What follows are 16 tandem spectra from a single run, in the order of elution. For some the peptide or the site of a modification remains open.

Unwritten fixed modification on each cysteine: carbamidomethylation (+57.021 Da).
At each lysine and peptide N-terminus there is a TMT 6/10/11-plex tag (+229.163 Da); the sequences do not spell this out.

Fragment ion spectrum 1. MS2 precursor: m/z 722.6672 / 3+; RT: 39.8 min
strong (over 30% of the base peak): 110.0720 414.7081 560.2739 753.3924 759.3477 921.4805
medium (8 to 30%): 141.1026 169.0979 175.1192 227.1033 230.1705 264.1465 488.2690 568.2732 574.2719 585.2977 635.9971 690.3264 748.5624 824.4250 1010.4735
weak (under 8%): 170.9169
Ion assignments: 175.1192 (y1) | 585.2977 (y5) | 753.3924 (y7) | 824.4250 (y8) | 921.4805 (y9) | 488.2690 (b3) | 690.3264 (b5) | 568.2732 (y5-NH3) | 759.3477 (b6-H3PO4) | 1010.4735 (b9-H3PO4) | 574.2719 (b10-H3PO4 2+) | 141.1026 (int. PA-CO) | 169.0979 (int. PA) | 227.1033 (int. PE) | 110.0720 (Imm-H) | 230.1705 (tag ion)
Interpretation: GSNSDS[Phospho]PPGHPAPAPSPER - high, 98%
Formula: C85[13C]4H138N26[15N]O34P | Share of listed intensity explained: 75% | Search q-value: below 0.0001 | Taxon: Mus musculus | Residues the ladder does not order: G1-N3, S4-D5, S6-H10, P13-A14, P15-E18

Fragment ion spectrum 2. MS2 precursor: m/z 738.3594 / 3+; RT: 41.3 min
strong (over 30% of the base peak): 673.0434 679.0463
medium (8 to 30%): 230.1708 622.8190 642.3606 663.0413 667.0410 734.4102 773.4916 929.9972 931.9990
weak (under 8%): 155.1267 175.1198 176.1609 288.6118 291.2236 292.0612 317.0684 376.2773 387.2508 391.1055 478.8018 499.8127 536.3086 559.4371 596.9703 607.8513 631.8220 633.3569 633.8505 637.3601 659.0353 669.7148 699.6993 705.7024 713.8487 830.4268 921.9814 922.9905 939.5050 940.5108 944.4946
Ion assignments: 376.2773 (y1) | 536.3086 (y2) | 637.3601 (y3) | 734.4102 (y4) | 773.4916 (b3) | 387.2508 (b3 2+) | 499.8127 (b5-H3PO4 2+) | 607.8513 (b7-H3PO4 2+) | 559.4371 (a1) | 705.7024 (parent-H3PO4 3+) | 230.1708 (tag ion)
Interpretation: KADS[Phospho]RSES[Phospho]PTCK - fairly high, 90% / KADSRS[Phospho]ES[Phospho]PTCK - very low, 5%
These differ only in where the modification sits.
Formula: C77[13C]12H154N21[15N]3O34P2S | Share of listed intensity explained: 24% | Taxon: Mus musculus | Residues the ladder does not order: K1-D3, S4-S8

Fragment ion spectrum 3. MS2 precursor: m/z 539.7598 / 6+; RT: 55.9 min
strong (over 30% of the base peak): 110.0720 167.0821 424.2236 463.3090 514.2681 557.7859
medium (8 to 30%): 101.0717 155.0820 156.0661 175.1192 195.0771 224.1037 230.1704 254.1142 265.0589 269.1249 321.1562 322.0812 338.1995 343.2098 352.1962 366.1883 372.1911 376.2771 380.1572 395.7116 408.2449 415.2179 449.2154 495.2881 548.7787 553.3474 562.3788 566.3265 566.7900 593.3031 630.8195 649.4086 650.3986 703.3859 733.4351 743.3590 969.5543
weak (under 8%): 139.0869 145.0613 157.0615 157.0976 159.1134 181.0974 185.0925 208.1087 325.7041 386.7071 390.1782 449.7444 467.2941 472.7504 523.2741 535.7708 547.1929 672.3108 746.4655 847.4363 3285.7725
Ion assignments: 376.2771 (y1) | 463.3090 (y2) | 562.3788 (y3) | 649.4086 (y4) | 746.4655 (y5) | 495.2881 (b3) | 566.3265 (b4) | 703.3859 (b5) | 352.1962 (b5 2+) | 395.7116 (b6 2+) | 847.4363 (b7) | 424.2236 (b7 2+) | 472.7504 (b8 2+) | 523.2741 (b9 2+) | 566.7900 (b10 2+) | 630.8195 (b12 2+) | 408.2449 (y6-H3PO4 2+) | 969.5543 (y8-H3PO4) | 386.7071 (b6-H2O 2+) | 415.2179 (b7-H2O 2+) | 514.2681 (b9-H2O 2+) | 557.7859 (b10-H2O 2+) | 593.3031 (b11-H2O 2+) | 467.2941 (a3) | 145.0613 (int. SG) | 155.0820 (int. GP) | 157.0976 (int. PS-CO) | 167.0821 (int. PS-H2O) | 185.0925 (int. PS) | 265.0589 (int. PS[Phospho]) | 322.0812 (int. S[Phospho]PG) | 547.1929 (int. PS[Phospho]PGQ) | 101.0717 (Imm-Q) | 110.0720 (Imm-H) | 230.1704 (tag ion)
Interpretation: GAHAHSGPTSAGSSSVPS[Phospho]PGQPGS[Phospho]PSVSK - low, 45% / GAHAHSGPTSAGSSS[Phospho]VPSPGQPGS[Phospho]PSVSK - very low, 10% / GAHAHSGPTSAGSS[Phospho]SVPSPGQPGS[Phospho]PSVSK - very low, 10% / GAHAHSGPTSAGS[Phospho]SSVPSPGQPGS[Phospho]PSVSK - very low, 5%
These differ only in where the modification sits.

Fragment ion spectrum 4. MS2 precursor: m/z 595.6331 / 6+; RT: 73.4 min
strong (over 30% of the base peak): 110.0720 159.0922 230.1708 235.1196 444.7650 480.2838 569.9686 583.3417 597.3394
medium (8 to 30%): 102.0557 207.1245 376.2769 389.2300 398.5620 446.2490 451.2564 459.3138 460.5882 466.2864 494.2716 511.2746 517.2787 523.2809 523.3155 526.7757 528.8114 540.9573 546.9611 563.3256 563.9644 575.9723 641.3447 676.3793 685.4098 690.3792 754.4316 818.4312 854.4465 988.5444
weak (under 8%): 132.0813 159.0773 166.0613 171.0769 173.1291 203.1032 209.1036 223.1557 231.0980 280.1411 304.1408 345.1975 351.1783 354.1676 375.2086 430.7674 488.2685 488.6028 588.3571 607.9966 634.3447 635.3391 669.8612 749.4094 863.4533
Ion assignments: 376.2769 (y1) | 523.3155 (y2) | 749.4094 (y4) | 375.2086 (y4 2+) | 345.1975 (b1) | 444.7650 (b4 2+) | 480.2838 (b5 2+) | 528.8114 (b6 2+) | 597.3394 (b7 2+) | 398.5620 (b7 3+) | 690.3792 (b8 2+) | 460.5882 (b8 3+) | 494.2716 (b9 3+) | 523.2809 (b10 3+) | 546.9611 (b11 3+) | 863.4533 (b12 2+) | 575.9723 (b12 3+) | 459.3138 (y2-CH4SO) | 588.3571 (y3-CH4SO) | 634.3447 (y3-H2O) | 685.4098 (y4-CH4SO) | 818.4312 (y5-H3PO4) | 526.7757 (y7-H3PO4 2+) | 854.4465 (b12-H2O 2+) | 446.2490 (a2) | 159.0773 (int. SA) | 203.1032 (int. TE-CO) | 207.1245 (int. PH-CO) | 209.1036 (int. AH) | 231.0980 (int. TE) | 235.1196 (int. PH) | 280.1411 (int. AAH) | 351.1783 (int. AAAH) | 102.0557 (Imm-E) | 110.0720 (Imm-H) | 159.0922 (Imm-W) | 230.1708 (tag ion)
Interpretation: DEGKAPHWTSASLTEAAAHPHS[Phospho]PEM[Oxidation]K - fairly high, 95%
Formula: C144[13C]12H242N38[15N]3O50PS | Share of listed intensity explained: 70% | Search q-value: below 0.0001 | Taxon: Mus musculus | Residues the ladder does not order: E2-K4, L13-S22, P23-E24

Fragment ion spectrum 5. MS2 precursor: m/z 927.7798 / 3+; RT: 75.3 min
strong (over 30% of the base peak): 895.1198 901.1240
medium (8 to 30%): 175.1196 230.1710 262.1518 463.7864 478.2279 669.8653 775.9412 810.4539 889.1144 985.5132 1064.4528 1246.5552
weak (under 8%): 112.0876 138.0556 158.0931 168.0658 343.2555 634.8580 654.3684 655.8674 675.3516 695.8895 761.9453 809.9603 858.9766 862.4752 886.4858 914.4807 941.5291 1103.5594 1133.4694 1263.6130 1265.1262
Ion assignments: 175.1196 (y1) | 262.1518 (y2) | 478.2279 (y4) | 1064.4528 (y10) | 343.2555 (b1) | 669.8653 (b10 2+) | 775.9412 (b12 2+) | 158.0931 (y1-NH3) | 1133.4694 (y11-H3PO4) | 1246.5552 (y12-H3PO4) | 941.5291 (b6-NH3) | 810.4539 (b13-H3PO4 2+) | 858.9766 (b14-H3PO4 2+) | 1103.5594 (b19-H3PO4 2+) | 895.1198 (parent-H3PO4 3+) | 112.0876 (Imm-R-NH3) | 230.1710 (tag ion)
Interpretation: LETTQRPGPEVLS[Phospho]PASSEDSESR - fairly high, 90%
Formula: C109[13C]4H187N31[15N]O47P | Share of listed intensity explained: 68% | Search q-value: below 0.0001 | Taxon: Mus musculus | Residues the ladder does not order: E2-E10, V11-L12, P14-D19, S20-E21

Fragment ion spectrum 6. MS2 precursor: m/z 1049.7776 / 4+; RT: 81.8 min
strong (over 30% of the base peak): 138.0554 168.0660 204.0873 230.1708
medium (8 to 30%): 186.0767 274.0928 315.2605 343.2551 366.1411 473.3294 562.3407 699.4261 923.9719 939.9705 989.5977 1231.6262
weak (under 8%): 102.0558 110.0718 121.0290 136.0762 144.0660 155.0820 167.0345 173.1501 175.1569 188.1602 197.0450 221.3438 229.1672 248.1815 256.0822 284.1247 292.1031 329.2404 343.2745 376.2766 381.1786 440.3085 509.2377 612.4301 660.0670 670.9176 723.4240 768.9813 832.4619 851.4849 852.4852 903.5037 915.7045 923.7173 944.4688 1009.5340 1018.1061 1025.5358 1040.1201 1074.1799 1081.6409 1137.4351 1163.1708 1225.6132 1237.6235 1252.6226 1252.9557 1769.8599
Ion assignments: 376.2766 (y1) | 473.3294 (y2) | 699.4261 (y4) | 670.9176 (y8 2+) | 768.9813 (y10 2+) | 989.5977 (y14 2+) | 660.0670 (y14 3+) | 1040.1201 (y15 2+) | 343.2551 (b1) | 440.3085 (b2) | 723.4240 (b5) | 851.4849 (b6) | 315.2605 (a1) | 102.0558 (Imm-E) | 136.0762 (Imm-Y) | 230.1708 (tag ion)
Interpretation: LPPGEQGES[Phospho]EEDTEYM[Oxidation]TPTSRPVGVQKPEPK - very low, 35% / LPPGEQGESEEDTEY[Phospho]M[Oxidation]TPTSRPVGVQKPEPK - very low, 25% / LPPGEQGESEEDT[Phospho]EYM[Oxidation]TPTSRPVGVQKPEPK - very low, 20% / LPPGEQGESEEDTEYM[Oxidation]T[Phospho]PTSRPVGVQKPEPK - very low, 10%
These differ only in where the modification sits.
Taxon: Mus musculus

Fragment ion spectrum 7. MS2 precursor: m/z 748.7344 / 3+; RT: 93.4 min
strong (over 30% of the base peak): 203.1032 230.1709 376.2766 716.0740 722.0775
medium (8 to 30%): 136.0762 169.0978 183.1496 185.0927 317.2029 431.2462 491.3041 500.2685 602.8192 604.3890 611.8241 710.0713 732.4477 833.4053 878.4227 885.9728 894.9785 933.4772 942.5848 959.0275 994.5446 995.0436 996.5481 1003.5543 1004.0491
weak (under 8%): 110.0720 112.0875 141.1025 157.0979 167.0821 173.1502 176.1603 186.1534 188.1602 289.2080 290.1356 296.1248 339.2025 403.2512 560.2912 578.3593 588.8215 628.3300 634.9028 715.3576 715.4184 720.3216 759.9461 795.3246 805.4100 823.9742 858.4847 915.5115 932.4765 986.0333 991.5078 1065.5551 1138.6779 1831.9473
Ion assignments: 376.2766 (y1) | 491.3041 (y2) | 604.3890 (y3) | 732.4477 (y4) | 942.5848 (y6) | 578.3593 (y8 2+) | 634.9028 (y9 2+) | 759.9461 (y11 2+) | 823.9742 (y12 2+) | 317.2029 (b1) | 431.2462 (b2) | 715.4184 (y4-NH3) | 1138.6779 (y8-NH3) | 858.4847 (y13-H3PO4 2+) | 915.5115 (y14-H3PO4 2+) | 500.2685 (b3-H3PO4) | 628.3300 (b4-H3PO4) | 715.3576 (b5-H3PO4) | 795.3246 (b5-H2O) | 878.4227 (b6-H3PO4) | 991.5078 (b7-H3PO4) | 602.8192 (b9-H3PO4 2+) | 885.9728 (b14-H3PO4 2+) | 289.2080 (a1) | 403.2512 (a2) | 716.0740 (parent-H3PO4 3+) | 339.2025 (int. PIQ) | 112.0875 (Imm-R-NH3) | 136.0762 (Imm-Y) | 230.1709 (tag ion)
Interpretation: SNS[Phospho]QSYIGRPIQLDK - high, 99%
Formula: C89[13C]8H161N24[15N]2O32P | Share of listed intensity explained: 52% | Taxon: Mus musculus | Residues the ladder does not order: S5-Y6, G8-R9, P10-I11

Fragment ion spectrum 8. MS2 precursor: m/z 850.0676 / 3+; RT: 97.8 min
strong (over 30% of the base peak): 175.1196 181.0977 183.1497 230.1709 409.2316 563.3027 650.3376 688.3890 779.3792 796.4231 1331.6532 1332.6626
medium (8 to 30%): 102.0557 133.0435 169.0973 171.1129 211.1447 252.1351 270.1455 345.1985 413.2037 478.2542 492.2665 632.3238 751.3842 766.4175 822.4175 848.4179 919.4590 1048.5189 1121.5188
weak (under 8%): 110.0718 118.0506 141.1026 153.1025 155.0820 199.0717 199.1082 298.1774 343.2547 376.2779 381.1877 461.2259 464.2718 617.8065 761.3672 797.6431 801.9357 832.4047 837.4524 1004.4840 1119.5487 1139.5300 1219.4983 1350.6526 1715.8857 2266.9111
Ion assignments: 175.1196 (y1) | 409.2316 (y3) | 1219.4983 (y10) | 345.1985 (b1) | 492.2665 (b2) | 563.3027 (b3) | 650.3376 (b4) | 779.3792 (b5) | 1048.5189 (b8) | 1119.5487 (b9) | 478.2542 (y4-H3PO4) | 688.3890 (y6-H3PO4) | 848.4179 (y7-H3PO4) | 919.4590 (y8-H3PO4) | 1121.5188 (y10-H3PO4) | 617.8065 (y11-H3PO4 2+) | 1331.6532 (y12-H3PO4) | 632.3238 (b4-H2O) | 761.3672 (b5-H2O) | 832.4047 (b6-H2O) | 464.2718 (a2) | 751.3842 (a5) | 141.1026 (int. AP-CO) | 169.0973 (int. AP) | 171.1129 (int. PT-CO) | 181.0977 (int. PT-H2O) | 183.1497 (int. PL-CO) | 199.1082 (int. PT) | 211.1447 (int. PL) | 252.1351 (int. APT-H2O) | 270.1455 (int. APT) | 298.1774 (int. PLS) | 413.2037 (int. PLSD) | 102.0557 (Imm-E) | 110.0718 (Imm-H) | 133.0435 (Imm-C(cam)) | 230.1709 (tag ion) | 1332.6626 (y12-H3PO4 M+1)
Interpretation: DFASEAPTAPLSDACPLS[Phospho]PHR - high, 99%
Formula: C104[13C]4H168N28[15N]O38PS | Share of listed intensity explained: 85% | Residues the ladder does not order: A6-T8, P10-L11, S12-S18, P19-H20

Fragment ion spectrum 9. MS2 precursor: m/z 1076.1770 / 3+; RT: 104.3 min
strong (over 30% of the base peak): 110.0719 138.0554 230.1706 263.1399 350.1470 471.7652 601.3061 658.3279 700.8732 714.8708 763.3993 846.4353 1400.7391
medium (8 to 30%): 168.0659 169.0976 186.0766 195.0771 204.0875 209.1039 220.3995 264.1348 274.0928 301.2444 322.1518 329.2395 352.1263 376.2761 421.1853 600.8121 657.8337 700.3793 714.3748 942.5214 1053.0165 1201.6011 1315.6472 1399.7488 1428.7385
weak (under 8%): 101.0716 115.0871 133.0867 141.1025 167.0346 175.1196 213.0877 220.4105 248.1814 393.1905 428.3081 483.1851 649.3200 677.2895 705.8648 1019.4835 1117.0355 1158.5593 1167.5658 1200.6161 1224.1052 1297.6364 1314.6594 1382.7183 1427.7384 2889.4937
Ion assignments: 263.1399 (y2) | 329.2395 (b1) | 428.3081 (b2) | 1200.6161 (b10) | 600.8121 (b10 2+) | 1314.6594 (b11) | 657.8337 (b11 2+) | 1427.7384 (b12) | 714.3748 (b12 2+) | 1297.6364 (b11-NH3) | 649.3200 (b11-NH3 2+) | 705.8648 (b12-NH3 2+) | 301.2444 (a1) | 1399.7488 (a12) | 350.1470 (int. PDH) | 421.1853 (int. PDHA) | 101.0716 (Imm-Q) | 110.0719 (Imm-H) | 230.1706 (tag ion)
Interpretation: VVGGRENGSDNLPPS[Phospho]PGSGDQTLPDHAPF - very low, 30% / VVGGRENGSDNLPPSPGSGDQT[Phospho]LPDHAPF - very low, 20% / VVGGRENGSDNLPPSPGS[Phospho]GDQTLPDHAPF - very low, 10%
These differ only in where the modification sits.

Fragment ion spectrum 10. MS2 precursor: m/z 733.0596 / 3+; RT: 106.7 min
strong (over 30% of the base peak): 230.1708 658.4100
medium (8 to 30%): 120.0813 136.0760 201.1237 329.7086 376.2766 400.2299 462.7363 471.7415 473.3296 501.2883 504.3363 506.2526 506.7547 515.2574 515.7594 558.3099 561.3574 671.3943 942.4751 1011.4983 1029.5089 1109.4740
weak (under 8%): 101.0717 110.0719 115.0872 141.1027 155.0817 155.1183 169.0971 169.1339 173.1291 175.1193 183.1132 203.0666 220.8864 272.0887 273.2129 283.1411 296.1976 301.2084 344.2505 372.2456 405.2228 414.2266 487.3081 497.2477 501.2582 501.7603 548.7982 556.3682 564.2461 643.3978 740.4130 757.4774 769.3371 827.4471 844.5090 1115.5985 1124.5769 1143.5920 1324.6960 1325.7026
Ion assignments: 376.2766 (y1) | 504.3363 (y2) | 561.3574 (y3) | 658.4100 (y4) | 329.7086 (y4 2+) | 757.4774 (y5) | 844.5090 (y6) | 301.2084 (b1) | 372.2456 (b2) | 501.2883 (b3) | 558.3099 (b4) | 671.3943 (b5) | 487.3081 (y2-NH3) | 740.4130 (b6-H3PO4) | 827.4471 (b7-H3PO4) | 942.4751 (b8-H3PO4) | 1029.5089 (b9-H3PO4) | 1109.4740 (b9-H2O) | 273.2129 (a1) | 344.2505 (a2) | 643.3978 (a5) | 155.0817 (int. PG) | 173.1291 (int. SL-CO) | 183.1132 (int. SL-H2O) | 201.1237 (int. SL) | 203.0666 (int. SD) | 283.1411 (int. PGQ) | 101.0717 (Imm-Q) | 230.1708 (tag ion)
Interpretation: AAEGIS[Phospho]SDSLLSVPGQK - low, 60% / AAEGISS[Phospho]DSLLSVPGQK - low, 40%
These differ only in where the modification sits.
Taxon: Mus musculus

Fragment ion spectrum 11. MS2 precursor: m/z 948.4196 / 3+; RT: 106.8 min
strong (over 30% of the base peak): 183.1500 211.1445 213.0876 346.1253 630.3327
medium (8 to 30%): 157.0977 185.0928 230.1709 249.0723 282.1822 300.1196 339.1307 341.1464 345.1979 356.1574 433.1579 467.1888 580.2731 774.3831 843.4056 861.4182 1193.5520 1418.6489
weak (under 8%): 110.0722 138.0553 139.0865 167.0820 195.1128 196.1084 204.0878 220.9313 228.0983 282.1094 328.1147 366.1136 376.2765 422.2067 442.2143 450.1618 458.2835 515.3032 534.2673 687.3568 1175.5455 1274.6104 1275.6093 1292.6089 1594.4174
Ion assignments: 249.0723 (y2) | 346.1253 (y3) | 433.1579 (y4) | 345.1979 (b1) | 458.2835 (b2) | 515.3032 (b3) | 630.3327 (b4) | 687.3568 (b5) | 774.3831 (b6) | 861.4182 (b7) | 1193.5520 (b11) | 1292.6089 (b12) | 328.1147 (y3-H2O) | 843.4056 (b7-H2O) | 1175.5455 (b11-H2O) | 1274.6104 (b12-H2O) | 157.0977 (int. VG) | 167.0820 (int. SP-H2O) | 183.1500 (int. LP-CO) | 185.0928 (int. SP) | 211.1445 (int. LP) | 213.0876 (int. PD) | 282.1094 (int. SPD-H2O) | 282.1822 (int. PLA) | 300.1196 (int. SPD) | 341.1464 (int. PDQ) | 442.2143 (int. PLAC) | 230.1709 (tag ion) | 1275.6093 (b12-H2O M+1)
Interpretation: DLGDGSSSTGSVGS[Phospho]PDQLPLACSPDD - fairly high, 90%
Formula: C109[13C]4H181N29[15N]O51PS | Share of listed intensity explained: 81% | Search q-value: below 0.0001 | Taxon: Mus musculus | Residues the ladder does not order: S8-S11, G13-C22

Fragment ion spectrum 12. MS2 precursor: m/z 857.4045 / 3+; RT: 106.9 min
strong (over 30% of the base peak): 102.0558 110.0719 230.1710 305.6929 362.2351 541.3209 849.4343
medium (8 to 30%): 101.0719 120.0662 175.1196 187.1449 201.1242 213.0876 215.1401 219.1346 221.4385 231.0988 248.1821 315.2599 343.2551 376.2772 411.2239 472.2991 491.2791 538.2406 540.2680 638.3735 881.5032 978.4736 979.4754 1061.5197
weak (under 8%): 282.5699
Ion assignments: 120.0662 (y1) | 219.1346 (y2) | 343.2551 (b1) | 472.2991 (b2) | 849.4343 (b5) | 978.4736 (b6) | 102.0558 (y1-H2O) | 201.1242 (y2-H2O) | 541.3209 (b3-H3PO4) | 638.3735 (b4-H3PO4) | 1061.5197 (b7-H2O) | 315.2599 (a1) | 187.1449 (int. TL-CO) | 213.0876 (int. ET-H2O) | 215.1401 (int. TL) | 231.0988 (int. ET) | 101.0719 (Imm-Q) | 110.0719 (Imm-H) | 230.1710 (tag ion) | 979.4754 (b6 M+1)
Interpretation: IES[Phospho]PLETLSAQNHSASM[Oxidation]TEVT - fairly high, 90%
Formula: C101[13C]4H174N26[15N]O43PS | Share of listed intensity explained: 70% | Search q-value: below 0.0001 | Taxon: Mus musculus | Residues the ladder does not order: S3-L5, T7-E19

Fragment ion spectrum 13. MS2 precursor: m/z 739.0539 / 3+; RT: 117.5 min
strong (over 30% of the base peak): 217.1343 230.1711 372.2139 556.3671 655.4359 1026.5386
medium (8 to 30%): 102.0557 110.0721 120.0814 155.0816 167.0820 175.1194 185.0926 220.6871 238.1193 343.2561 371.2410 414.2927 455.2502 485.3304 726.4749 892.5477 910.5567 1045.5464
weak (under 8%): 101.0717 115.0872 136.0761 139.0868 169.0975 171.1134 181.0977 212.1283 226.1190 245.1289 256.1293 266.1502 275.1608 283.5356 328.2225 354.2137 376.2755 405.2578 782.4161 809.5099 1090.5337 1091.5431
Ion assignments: 175.1194 (y1) | 371.2410 (y3) | 343.2561 (b1) | 414.2927 (b2) | 485.3304 (b3) | 556.3671 (b4) | 655.4359 (b5) | 726.4749 (b6) | 354.2137 (y3-NH3) | 1090.5337 (y10-H3PO4) | 809.5099 (b7-H2O) | 910.5567 (b8-H2O) | 171.1134 (int. AV) | 217.1343 (int. PF-CO) | 245.1289 (int. PF) | 120.0814 (Imm-F) | 230.1711 (tag ion) | 1091.5431 (y10-H3PO4 M+1)
Interpretation: LAAAVATTVPFSATM[Oxidation]S[Phospho]PVR - low, 50% / LAAAVATTVPFS[Phospho]ATM[Oxidation]SPVR - very low, 15% / LAAAVAT[Phospho]TVPFSATM[Oxidation]SPVR - very low, 15% / LAAAVATTVPFSAT[Phospho]M[Oxidation]SPVR - very low, 10%
These differ only in where the modification sits.
Taxon: Mus musculus

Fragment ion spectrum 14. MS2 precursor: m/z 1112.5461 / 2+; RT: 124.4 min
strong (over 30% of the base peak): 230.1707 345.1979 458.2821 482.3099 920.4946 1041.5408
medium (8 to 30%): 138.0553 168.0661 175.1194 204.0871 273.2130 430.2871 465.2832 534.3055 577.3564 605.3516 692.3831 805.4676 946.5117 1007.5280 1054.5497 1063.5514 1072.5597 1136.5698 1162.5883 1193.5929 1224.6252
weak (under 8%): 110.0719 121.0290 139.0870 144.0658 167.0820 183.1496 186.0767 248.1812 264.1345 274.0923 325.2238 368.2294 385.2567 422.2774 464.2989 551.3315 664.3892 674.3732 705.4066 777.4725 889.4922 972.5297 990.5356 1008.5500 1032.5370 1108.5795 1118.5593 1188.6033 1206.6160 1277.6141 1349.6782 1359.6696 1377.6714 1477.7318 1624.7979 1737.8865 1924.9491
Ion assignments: 175.1194 (y1) | 385.2567 (y3) | 482.3099 (y4) | 345.1979 (b1) | 458.2821 (b2) | 605.3516 (b3) | 692.3831 (b4) | 805.4676 (b5) | 920.4946 (b6) | 1007.5280 (b7) | 1136.5698 (b8) | 1193.5929 (b9) | 1377.6714 (b11) | 368.2294 (y3-NH3) | 464.2989 (y4-H2O) | 465.2832 (y4-NH3) | 551.3315 (y5-H3PO4) | 990.5356 (y10-H3PO4) | 1206.6160 (y12-H3PO4) | 674.3732 (b4-H2O) | 1118.5593 (b8-H2O) | 1359.6696 (b11-H2O) | 430.2871 (a2) | 577.3564 (a3) | 664.3892 (a4) | 777.4725 (a5) | 1108.5795 (a8) | 1349.6782 (a11) | 1063.5514 (parent-H3PO4 2+) | 230.1707 (tag ion)
Interpretation: DLFSLDSEGPSPTS[Phospho]PPLR - fairly high, 95%
Formula: C92[13C]4H152N22[15N]O35P | Share of listed intensity explained: 63% | Taxon: Mus musculus | Residues the ladder does not order: P10-S11, P12-S14, P16-L17

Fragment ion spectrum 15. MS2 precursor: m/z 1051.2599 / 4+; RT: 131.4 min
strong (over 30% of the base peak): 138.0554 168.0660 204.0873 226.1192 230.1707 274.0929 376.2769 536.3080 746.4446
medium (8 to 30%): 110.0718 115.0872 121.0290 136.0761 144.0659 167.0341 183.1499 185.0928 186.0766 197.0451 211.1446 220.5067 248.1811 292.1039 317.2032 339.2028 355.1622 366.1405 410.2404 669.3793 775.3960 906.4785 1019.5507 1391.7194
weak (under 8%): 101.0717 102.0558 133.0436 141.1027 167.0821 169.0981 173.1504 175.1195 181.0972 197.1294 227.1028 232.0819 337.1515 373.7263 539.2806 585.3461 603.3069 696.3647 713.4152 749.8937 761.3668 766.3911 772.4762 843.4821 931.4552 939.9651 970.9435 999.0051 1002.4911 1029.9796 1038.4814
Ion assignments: 376.2769 (y1) | 536.3080 (y2) | 746.4446 (y4) | 373.7263 (y4 2+) | 906.4785 (y5) | 1391.7194 (y10) | 696.3647 (y10 2+) | 317.2032 (b1) | 669.3793 (b5-H3PO4) | 339.2028 (int. PQI) | 410.2404 (int. PQIA) | 101.0717 (Imm-Q) | 133.0436 (Imm-C(cam)) | 136.0761 (Imm-Y) | 230.1707 (tag ion)
Interpretation: SPSVS[Phospho]PDRGSTPTS[Phospho]PYSVPQIAPLPSSTLCPICK - very low, 20% / SPSVS[Phospho]PDRGST[Phospho]PTSPYSVPQIAPLPSSTLCPICK - very low, 15%
These differ only in where the modification sits.

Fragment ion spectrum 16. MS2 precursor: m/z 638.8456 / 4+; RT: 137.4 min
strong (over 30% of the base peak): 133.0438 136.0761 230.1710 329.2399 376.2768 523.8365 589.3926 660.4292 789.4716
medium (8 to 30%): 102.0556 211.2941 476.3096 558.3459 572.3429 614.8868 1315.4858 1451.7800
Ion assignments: 376.2768 (y1) | 523.8365 (y5 2+) | 329.2399 (b1) | 476.3096 (b2) | 589.3926 (b3) | 660.4292 (b4) | 789.4716 (b5) | 558.3459 (y6-H3PO4 2+) | 614.8868 (y7-H3PO4 2+) | 102.0556 (Imm-E) | 133.0438 (Imm-C(cam)) | 136.0761 (Imm-Y) | 230.1710 (tag ion)
Interpretation: VFLAECYNLS[Phospho]PTKDK - high, 98%
Formula: C104[13C]12H186N22[15N]3O34PS | Share of listed intensity explained: 91% | Taxon: Mus musculus | Residues the ladder does not order: C6-S10, P11-D14

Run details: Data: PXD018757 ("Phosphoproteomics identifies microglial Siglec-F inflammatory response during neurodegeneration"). The origin of the sample is Mus musculus. Sample details: method: TMT labelled, phosphopeptide enrichment, LC-MS/MS. The proteins had been digested by trypsin. These are HCD spectra.